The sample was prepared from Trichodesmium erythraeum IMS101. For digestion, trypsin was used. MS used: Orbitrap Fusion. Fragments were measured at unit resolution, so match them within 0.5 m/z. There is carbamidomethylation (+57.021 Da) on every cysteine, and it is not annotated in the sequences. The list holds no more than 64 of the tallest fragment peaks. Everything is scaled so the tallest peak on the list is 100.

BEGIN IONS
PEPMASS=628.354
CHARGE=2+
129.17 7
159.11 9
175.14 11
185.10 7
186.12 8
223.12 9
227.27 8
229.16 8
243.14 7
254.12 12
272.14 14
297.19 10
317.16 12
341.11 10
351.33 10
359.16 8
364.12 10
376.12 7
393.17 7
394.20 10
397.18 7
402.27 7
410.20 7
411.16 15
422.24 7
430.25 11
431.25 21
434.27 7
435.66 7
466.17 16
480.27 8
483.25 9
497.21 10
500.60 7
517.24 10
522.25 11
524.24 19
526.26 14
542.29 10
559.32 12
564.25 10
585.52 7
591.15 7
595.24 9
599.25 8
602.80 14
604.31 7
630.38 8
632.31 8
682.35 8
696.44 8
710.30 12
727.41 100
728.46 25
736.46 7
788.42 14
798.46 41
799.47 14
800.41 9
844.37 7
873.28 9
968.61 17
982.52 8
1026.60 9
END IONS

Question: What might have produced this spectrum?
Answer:
  VSTGLAPAQNLGK | secure

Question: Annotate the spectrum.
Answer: 129.17 y1-H2O, 159.11 a2, 186.12 y2-H2O, 317.16 y3 or a4, 364.12 y7++, 430.25 a5, 431.25 y4, 542.29 y5-NH3, 559.32 y5, 630.38 y6, 727.41 y7, 728.46 y7 iso1, 798.46 y8, 799.47 y8 iso1, 968.61 y10